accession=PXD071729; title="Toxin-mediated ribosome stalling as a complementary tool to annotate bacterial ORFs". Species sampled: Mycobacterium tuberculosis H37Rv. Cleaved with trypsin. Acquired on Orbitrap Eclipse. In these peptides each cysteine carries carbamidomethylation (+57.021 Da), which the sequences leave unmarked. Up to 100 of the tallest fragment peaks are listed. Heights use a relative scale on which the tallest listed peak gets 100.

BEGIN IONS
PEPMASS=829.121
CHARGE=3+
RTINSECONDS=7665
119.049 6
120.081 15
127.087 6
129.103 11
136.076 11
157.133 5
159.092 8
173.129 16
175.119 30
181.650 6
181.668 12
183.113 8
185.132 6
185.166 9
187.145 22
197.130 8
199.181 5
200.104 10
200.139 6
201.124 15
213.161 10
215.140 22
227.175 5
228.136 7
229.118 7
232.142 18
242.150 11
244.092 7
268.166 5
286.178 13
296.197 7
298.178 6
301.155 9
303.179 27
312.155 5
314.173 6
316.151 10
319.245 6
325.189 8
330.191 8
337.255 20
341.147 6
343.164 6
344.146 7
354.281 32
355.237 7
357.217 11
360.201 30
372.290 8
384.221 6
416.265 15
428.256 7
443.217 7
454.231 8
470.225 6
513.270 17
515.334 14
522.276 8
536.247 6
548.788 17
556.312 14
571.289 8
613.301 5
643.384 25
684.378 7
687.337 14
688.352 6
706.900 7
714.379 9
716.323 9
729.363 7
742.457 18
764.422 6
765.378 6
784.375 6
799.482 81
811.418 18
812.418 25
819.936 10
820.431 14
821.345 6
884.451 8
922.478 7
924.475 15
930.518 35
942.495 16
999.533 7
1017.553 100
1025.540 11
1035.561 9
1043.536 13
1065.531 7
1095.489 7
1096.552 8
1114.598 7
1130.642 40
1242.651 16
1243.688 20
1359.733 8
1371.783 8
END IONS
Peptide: TLAAAQSADITAQLLSMGVQVIAGR
Estimated confidence: 99%
PTMs: none
Theoretical neutral mass: 2484.3370 Da
Protein's organism: Mycobacterium tuberculosis
Annotation:
173.129,int(LS-CO)
175.119,y_1
183.113,int(LS-H2O)
185.166,int(VI-CO)
187.145,a_2
197.130,b_2-H2O
199.181,int(LL-CO)
200.104,int(AQ)
200.139,int(VQ-CO)
201.124,int(LS)
213.161,int(VI)
215.140,b_2
227.175,int(LL)
228.136,int(VQ)
229.118,int(DI)
232.142,y_2
242.150,int(QL)
268.166,b_3-H2O
286.178,b_3
301.155,int(TAQ)
303.179,y_3
355.237,int(QLL)
357.217,b_4
416.265,y_4
428.256,b_5
515.334,y_5
556.312,b_6
643.384,y_6
714.379,b_8
742.457,y_7
799.482,y_8
924.475,b_10-H2O
930.518,y_9
942.495,b_10
999.533,y_10-H2O
1017.553,y_10
1025.540,b_11-H2O
1043.536,b_11
1130.642,y_11
1242.651,b_13
1371.783,y_13